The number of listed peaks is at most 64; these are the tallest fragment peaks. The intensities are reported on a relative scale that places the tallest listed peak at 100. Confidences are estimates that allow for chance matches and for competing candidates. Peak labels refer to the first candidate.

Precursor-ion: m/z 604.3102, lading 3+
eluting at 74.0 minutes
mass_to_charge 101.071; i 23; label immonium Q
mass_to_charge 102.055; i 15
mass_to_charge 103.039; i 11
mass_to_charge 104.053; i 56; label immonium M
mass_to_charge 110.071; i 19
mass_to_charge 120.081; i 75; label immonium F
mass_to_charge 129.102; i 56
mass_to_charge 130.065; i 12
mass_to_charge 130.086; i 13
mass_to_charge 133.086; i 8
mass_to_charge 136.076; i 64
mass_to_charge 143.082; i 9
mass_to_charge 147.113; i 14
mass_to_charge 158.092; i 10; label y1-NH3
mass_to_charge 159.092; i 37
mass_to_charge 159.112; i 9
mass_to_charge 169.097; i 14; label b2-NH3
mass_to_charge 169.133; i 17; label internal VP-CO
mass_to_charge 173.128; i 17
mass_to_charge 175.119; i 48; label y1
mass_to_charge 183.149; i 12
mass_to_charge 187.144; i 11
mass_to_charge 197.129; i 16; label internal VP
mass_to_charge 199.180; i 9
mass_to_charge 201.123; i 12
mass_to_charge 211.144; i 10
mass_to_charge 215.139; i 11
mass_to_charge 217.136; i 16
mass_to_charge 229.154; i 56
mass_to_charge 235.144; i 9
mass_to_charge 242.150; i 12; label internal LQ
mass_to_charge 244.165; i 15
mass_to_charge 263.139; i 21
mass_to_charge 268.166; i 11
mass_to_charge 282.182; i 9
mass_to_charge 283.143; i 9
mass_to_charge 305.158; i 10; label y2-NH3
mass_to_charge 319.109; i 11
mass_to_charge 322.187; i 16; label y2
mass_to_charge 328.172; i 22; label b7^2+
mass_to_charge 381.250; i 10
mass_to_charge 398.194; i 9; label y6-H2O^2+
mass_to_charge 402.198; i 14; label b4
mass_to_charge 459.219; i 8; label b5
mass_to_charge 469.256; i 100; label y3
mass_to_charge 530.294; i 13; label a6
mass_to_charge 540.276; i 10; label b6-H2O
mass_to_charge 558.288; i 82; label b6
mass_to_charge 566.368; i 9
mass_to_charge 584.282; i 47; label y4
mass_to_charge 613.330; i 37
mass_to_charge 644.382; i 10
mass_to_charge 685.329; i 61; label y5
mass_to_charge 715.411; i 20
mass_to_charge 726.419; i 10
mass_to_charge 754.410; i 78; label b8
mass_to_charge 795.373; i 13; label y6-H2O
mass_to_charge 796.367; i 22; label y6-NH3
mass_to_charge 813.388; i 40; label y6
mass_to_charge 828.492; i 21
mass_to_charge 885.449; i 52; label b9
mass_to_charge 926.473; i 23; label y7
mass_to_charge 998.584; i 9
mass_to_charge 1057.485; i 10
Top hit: KGTDGVPVMLQTN[+0.9840]FFR
Probability correct: 99%
PTMs: deamidation on N13
Calculated monoisotopic mass: 1809.9084 Da
Matched intensity: 58%
Bond coverage: 12 of 15
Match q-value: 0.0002
Source protein: Protein piwi (piwi, Q9VKM1)
Protein's organism: Drosophila melanogaster
Precursor neutral mass: 1809.909 Da

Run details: Organism of origin: Drosophila melanogaster. Digestion enzyme: trypsin. Spectra were recorded on Q Exactive using HCD fragmentation.